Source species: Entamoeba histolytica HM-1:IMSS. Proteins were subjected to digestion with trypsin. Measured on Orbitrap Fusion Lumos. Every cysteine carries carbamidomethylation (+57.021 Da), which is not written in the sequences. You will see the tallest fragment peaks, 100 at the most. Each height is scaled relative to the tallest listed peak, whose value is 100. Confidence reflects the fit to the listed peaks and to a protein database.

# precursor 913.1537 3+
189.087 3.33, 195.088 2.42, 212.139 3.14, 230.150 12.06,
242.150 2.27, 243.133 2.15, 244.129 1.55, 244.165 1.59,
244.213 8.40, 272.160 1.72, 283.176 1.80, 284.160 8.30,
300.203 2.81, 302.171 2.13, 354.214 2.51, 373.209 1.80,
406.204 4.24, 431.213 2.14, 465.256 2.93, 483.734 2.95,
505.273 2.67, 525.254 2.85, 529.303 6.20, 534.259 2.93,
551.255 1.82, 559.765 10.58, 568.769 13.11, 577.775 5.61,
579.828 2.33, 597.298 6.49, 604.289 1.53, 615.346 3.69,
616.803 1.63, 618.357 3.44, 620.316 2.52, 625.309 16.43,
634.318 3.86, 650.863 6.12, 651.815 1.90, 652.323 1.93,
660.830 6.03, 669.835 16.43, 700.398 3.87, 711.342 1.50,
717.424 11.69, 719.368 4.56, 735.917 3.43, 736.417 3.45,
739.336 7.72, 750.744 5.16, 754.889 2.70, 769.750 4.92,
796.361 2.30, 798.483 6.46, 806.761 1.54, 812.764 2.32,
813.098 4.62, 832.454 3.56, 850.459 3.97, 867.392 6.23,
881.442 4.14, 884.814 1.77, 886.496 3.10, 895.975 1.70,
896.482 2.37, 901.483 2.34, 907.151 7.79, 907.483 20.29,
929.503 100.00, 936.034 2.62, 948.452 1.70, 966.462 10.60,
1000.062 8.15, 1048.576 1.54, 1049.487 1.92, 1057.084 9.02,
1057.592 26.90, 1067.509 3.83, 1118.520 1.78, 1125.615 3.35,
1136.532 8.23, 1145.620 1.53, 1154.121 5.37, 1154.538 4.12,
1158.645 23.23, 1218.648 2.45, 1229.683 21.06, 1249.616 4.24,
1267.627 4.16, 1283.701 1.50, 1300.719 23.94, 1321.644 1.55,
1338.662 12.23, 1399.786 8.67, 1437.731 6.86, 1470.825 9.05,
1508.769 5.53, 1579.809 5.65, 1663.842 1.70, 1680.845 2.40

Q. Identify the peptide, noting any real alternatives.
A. {"STLEGHNGAVTSIAVAATKPDVLVSGSR": 0.99}

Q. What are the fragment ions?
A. y4 = 406.204; y5 = 505.273; y6 = 618.357; y7 = 717.424; y8 = 832.454; y9 = 929.503; y9(2+) = 465.256; y10 = 1057.592; y10(2+) = 529.303; y11 = 1158.645; y11(2+) = 579.828; y12 = 1229.683; y12(2+) = 615.346; y13 = 1300.719; y13(2+) = 650.863; y14 = 1399.786; y14(2+) = 700.398; y15 = 1470.825; y15(2+) = 735.917; y18(2+) = 886.496; y19(2+) = 936.034; y21(2+) = 1000.062; y22(2+) = 1057.084; y23(2+) = 1125.615; y24(2+) = 1154.121; y25(2+) = 1218.648; y25(3+) = 812.764; y26(3+) = 850.459; b2 = 189.087; b3 = 302.171; b4 = 431.213; b7 = 739.336; b8 = 796.361; b9 = 867.392; b10 = 966.462; b10(2+) = 483.734; b11 = 1067.509; b11(2+) = 534.259; b12 = 1154.538; b12(2+) = 577.775; b13 = 1267.627; b13(2+) = 634.318; b14 = 1338.662; b14(2+) = 669.835; b15 = 1437.731; b15(2+) = 719.368; b16 = 1508.769; b16(2+) = 754.889; b17 = 1579.809; b18 = 1680.845; y13-NH3 = 1283.701; y22-NH3(2+) = 1048.576; y24-NH3(2+) = 1145.620; b3-H2O = 284.160; b10-H2O = 948.452; b11-H2O(2+) = 525.254; b12-H2O = 1136.532; b12-H2O(2+) = 568.769; b13-H2O = 1249.616; b13-H2O(2+) = 625.309; b14-NH3 = 1321.644; b14-H2O(2+) = 660.830; b18-NH3 = 1663.842; b19-H2O(2+) = 895.975; a7 = 711.342; prec-H2O(3+) = 907.151; prec-NH3(3+) = 907.483; int(GH) = 195.088; int(TK-H2O) = 212.139; int(TK) = 230.150; int(AVA) = 242.150; int(LE) = 243.133; int(AAT) = 244.129; int(AVT) = 272.160; int(TSIA) = 373.209; y15(2+)+i = 736.417; y25(3+)+i = 813.098; b19-H2O(2+)+i = 896.482